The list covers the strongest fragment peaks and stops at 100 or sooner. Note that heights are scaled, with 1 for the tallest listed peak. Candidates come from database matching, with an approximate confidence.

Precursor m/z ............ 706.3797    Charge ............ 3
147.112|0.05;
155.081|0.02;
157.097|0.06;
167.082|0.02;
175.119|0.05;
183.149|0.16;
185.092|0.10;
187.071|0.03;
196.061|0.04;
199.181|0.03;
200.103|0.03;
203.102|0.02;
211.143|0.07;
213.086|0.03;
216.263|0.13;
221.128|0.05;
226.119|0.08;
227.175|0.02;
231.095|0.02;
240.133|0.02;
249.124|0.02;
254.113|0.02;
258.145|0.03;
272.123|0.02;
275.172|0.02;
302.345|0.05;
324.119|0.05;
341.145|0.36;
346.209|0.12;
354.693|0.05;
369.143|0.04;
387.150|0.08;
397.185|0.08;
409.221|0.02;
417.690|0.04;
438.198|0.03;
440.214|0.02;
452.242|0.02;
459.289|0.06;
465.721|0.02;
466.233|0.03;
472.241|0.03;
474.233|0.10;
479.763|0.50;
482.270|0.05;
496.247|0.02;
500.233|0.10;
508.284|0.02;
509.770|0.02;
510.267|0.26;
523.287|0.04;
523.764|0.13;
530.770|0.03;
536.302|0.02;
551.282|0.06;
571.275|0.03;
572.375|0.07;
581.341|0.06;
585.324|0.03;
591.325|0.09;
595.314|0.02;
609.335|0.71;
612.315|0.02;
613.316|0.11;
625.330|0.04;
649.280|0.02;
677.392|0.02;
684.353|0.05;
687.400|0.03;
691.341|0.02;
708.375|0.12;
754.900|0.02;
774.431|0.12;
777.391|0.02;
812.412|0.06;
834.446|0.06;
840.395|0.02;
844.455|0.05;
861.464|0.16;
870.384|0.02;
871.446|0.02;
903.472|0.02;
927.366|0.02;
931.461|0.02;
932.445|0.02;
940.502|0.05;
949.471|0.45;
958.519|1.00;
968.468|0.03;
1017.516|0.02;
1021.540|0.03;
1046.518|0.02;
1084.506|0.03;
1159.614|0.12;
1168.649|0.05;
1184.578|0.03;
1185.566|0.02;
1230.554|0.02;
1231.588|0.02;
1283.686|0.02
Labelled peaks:
mz,ion
147.112,y1+
155.081,b2-H2O+
157.097,int PS-CO
167.082,int PS-H2O
183.149,int PL-CO
185.092,int PS
199.181,int LI-CO
200.103,int AQ
211.143,int PL
213.086,int DP
226.119,int PQ
227.175,int LI
254.113,int PSS-H2O
258.145,y2-NH3+
272.123,int PSS
275.172,y2+
341.145,int PQD
346.209,y3+
387.150,int PSSD
397.185,b4+
409.221,b8-NH3++
438.198,int PQDP
440.214,int VPQD
459.289,y4+
466.233,b9-H2O++
479.763,y9++
482.270,a5+
500.233,int PSSDL
510.267,b5+
523.764,b10++
536.302,y10++
551.282,int PQDPL
572.375,y5+
581.341,a6+
591.325,b6-H2O+
609.335,b6+
613.316,int PSSDLI
687.400,y6+
754.900,y14++
774.431,y7+
834.446,b8+
861.464,y8+
931.461,b9-H2O+
932.445,b9-NH3+
940.502,y9-H2O+
949.471,b9+
958.519,y9+
1046.518,b10+
1159.614,b11+
1168.649,y11+
1283.686,y12+
Match: TASHIVPQDPLPSSDLIAQK (confidence 99%)
PTMs: none; Formula: C93H153N25O31; Calculated monoisotopic mass: 2116.1164 Da; Intensity explained: 78%; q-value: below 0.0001; Neutral mass: 2116.117 Da; Residues whose order the peaks leave open: T1-H4, P7-Q8

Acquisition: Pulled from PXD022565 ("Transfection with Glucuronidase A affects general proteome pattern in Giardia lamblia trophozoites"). The sample was taken from Giardia duodenalis assemblage B. The protease used was trypsin. Acquisition details: instrument Q Exactive HF, fragmentation HCD.